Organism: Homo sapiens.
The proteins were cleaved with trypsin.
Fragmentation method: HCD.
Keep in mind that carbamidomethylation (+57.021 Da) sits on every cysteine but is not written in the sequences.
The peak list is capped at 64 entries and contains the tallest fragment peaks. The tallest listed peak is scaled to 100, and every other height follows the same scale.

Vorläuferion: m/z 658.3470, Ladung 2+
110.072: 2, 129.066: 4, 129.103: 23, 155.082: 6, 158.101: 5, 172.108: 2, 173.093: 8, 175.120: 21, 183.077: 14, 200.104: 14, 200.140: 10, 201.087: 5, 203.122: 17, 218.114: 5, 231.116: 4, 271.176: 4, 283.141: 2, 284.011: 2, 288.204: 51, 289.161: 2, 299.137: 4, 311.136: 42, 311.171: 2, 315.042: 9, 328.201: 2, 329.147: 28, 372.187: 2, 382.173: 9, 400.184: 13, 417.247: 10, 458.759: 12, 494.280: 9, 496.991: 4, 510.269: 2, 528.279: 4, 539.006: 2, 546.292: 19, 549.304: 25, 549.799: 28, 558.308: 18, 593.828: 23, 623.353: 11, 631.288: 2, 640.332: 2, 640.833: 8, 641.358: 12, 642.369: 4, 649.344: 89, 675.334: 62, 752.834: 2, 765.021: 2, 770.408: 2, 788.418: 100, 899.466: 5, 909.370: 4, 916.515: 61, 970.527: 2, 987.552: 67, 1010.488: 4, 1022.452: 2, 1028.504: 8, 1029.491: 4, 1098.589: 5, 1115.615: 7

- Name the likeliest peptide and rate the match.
  EAQAKIEEEIR - 99%

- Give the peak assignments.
  - y6, 788.418
- parent-H2O++, 649.344
- y8, 987.552
- y5, 675.334
- y7, 916.515
- y2, 288.204
- b3-H2O, 311.136
- b3, 329.147
- y9-NH3++, 549.799
- y9-H2O++, 549.304
- y10++, 593.828
- y1, 175.120
- y4, 546.292
- y9++, 558.308
- int AQ, 200.104
- b2-H2O, 183.077
- b4, 400.184
- y7++, 458.759
- b6, 641.358
- b6-H2O, 623.353
- int AK, 200.140
- y3, 417.247
- b4-H2O, 382.173
- y8++, 494.280
- b9, 1028.504
- a2, 173.093
- y9, 1115.615
- b2, 201.087
- y9-NH3, 1098.589
- b9-H2O, 1010.488
- b5, 528.279
- y2-NH3, 271.176
- b7, 770.408
- int QAK, 328.201
- b5-H2O, 510.269
- a4, 372.187
- y8-NH3, 970.527
- int AQ-CO, 172.108

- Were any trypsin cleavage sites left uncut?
  Total missed: 1 (after K5).

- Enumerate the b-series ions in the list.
  b2, b3, b4, b5, b6, b7 and b9.

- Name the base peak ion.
  m/z 788.418 is identified as y6, representing the last 6 residues (IEEEIR), charge 1+.